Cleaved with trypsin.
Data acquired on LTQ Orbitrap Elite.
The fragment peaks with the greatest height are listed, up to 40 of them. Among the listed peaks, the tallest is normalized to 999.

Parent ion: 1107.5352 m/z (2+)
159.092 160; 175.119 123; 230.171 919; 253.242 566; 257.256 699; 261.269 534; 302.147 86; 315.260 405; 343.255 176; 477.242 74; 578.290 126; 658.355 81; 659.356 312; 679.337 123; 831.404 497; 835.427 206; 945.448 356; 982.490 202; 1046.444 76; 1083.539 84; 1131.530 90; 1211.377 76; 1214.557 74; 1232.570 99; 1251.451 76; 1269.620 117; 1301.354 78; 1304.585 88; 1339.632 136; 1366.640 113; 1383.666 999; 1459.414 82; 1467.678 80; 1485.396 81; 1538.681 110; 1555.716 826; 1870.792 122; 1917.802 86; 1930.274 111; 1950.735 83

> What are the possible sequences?
  [TMT6plex]-ISNDGDNWTFGVTTSAGSR - very strong

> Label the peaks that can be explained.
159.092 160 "imm W"; 175.119 123 "y(1)"; 230.171 919 "tag ion"; 253.242 566 "?"; 257.256 699 "?"; 261.269 534 "?"; 302.147 86 "y(3)-NH3"; 315.260 405 "a(1)"; 343.255 176 "b(1)"; 477.242 74 "y(5)"; 578.290 126 "y(6)"; 658.355 81 "?"; 659.356 312 "b(4)"; 679.337 123 "y(7)"; 831.404 497 "b(6)"; 835.427 206 "y(9)"; 945.448 356 "b(7)"; 982.490 202 "y(10)"; 1046.444 76 "?"; 1083.539 84 "y(11)"; 1131.530 90 "b(8)"; 1211.377 76 "?"; 1214.557 74 "b(9)-H2O"; 1232.570 99 "b(9)"; 1251.451 76 "?"; 1269.620 117 "y(12)"; 1301.354 78 "?"; 1304.585 88 "?"; 1339.632 136 "?"; 1366.640 113 "y(13)-NH3"; 1383.666 999 "y(13)"; 1459.414 82 "?"; 1467.678 80 "?"; 1485.396 81 "?"; 1538.681 110 "y(15)-NH3"; 1555.716 826 "y(15)"; 1870.792 122 "?"; 1917.802 86 "?"; 1930.274 111 "?"; 1950.735 83 "?"

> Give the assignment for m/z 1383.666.
For m/z 1383.666, the assignment is y(13): the last 13 residues (NWTFGVTTSAGSR), charge 1+.

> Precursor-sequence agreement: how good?
The calculated m/z is 1107.5349, so the error is +0.3 ppm.

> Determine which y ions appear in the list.
y1, y5, y6, y7, y9, y10, y11, y12, y13 and y15.